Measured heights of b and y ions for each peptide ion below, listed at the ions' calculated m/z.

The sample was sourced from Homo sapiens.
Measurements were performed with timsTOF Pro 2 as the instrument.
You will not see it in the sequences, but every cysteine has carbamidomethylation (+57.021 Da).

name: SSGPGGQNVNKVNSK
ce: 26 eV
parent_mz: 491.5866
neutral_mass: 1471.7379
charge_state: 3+
peaks:
  572.807: 100  # y11(2+)
  1030.564: 83  # y9
  621.333: 54  # y12(2+)
  348.188: 37  # y3
  689.394: 15  # y6

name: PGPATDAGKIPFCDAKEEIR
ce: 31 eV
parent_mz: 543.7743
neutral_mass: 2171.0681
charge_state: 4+
peaks:
  584.277: 100  # y9(2+)
  503.272: 89  # b11(2+)
  632.803: 83  # y10(2+)
  539.246: 52  # b6
  610.283: 48  # b7
  417.246: 47  # y3
  510.743: 47  # y8(2+)
  745.420: 44  # y6
  1167.546: 43  # y9
  424.219: 37  # b5
  1264.599: 36  # y10
  674.383: 33  # y5
  288.203: 32  # y2
  860.447: 32  # y7
  546.288: 15  # y4
  667.305: 13  # b8
  795.400: 13  # b9
  908.484: 13  # b10
  1020.478: 13  # y8

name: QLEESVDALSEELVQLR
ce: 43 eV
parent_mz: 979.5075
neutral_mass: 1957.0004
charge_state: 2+
peaks:
  1157.652: 100  # y10
  416.262: 74  # y3
  371.193: 62  # b3
  515.330: 62  # y4
  886.499: 59  # y7
  587.267: 56  # b5
  973.531: 56  # y8
  1443.685: 50  # b13
  686.336: 45  # b6
  757.457: 39  # y6
  1272.679: 39  # y11
  288.203: 37  # y2
  872.400: 35  # b8
  1458.780: 31  # y13
  1086.615: 30  # y9
  1371.748: 28  # y12
  628.414: 23  # y5
  801.362: 23  # b7
  500.235: 21  # b4
  985.484: 11  # b9
  1670.812: 8  # b15

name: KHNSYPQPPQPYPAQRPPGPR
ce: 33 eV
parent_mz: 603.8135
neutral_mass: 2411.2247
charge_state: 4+
peaks:
  618.336: 100  # y11(2+)
  488.278: 74  # y9(2+)
  523.299: 68  # y5
  682.365: 56  # y12(2+)
  727.352: 51  # b6
  855.411: 40  # b7
  630.299: 20  # b5
  779.418: 9  # y14(2+)

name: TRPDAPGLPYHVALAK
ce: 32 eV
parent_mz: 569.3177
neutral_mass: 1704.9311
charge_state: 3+
peaks:
  695.347: 100  # b7
  470.236: 89  # b4
  603.307: 83  # b11(2+)
  652.841: 73  # b12(2+)
  801.462: 59  # y7
  449.761: 58  # y8(2+)
  541.273: 51  # b5
  258.156: 49  # b2
  808.431: 41  # b8
  780.420: 38  # b15(2+)
  898.515: 35  # y8
  638.326: 34  # b6
  501.340: 33  # y5
  404.719: 32  # b8(2+)
  319.703: 32  # y6(2+)
  402.271: 26  # y4
  1068.547: 23  # b10
  638.398: 22  # y6
  1011.599: 20  # y9
  688.359: 9  # b13(2+)

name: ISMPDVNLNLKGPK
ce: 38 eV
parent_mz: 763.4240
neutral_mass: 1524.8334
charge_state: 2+
peaks:
  643.312: 100  # b6
  1325.725: 98  # y12
  542.366: 97  # y5
  332.164: 94  # b3
  301.187: 73  # y3
  769.493: 64  # y7
  982.604: 64  # y9
  883.536: 63  # y8
  1194.684: 60  # y11
  1097.631: 52  # y10
  201.123: 43  # b2
  429.282: 34  # y4
  1097.566: 33  # b10
  244.166: 31  # y2
  656.409: 15  # y6

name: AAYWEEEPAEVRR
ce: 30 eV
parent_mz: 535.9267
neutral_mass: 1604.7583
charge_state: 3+
peaks:
  364.214: 100  # y6(2+)
  428.735: 90  # y7(2+)
  557.778: 83  # y9(2+)
  732.349: 63  # y11(2+)
  493.257: 54  # y8(2+)
  630.368: 42  # y5
  430.288: 41  # y3
  650.818: 33  # y10(2+)
  559.331: 19  # y4
  767.868: 19  # y12(2+)
  306.145: 9  # b3
  727.421: 9  # y6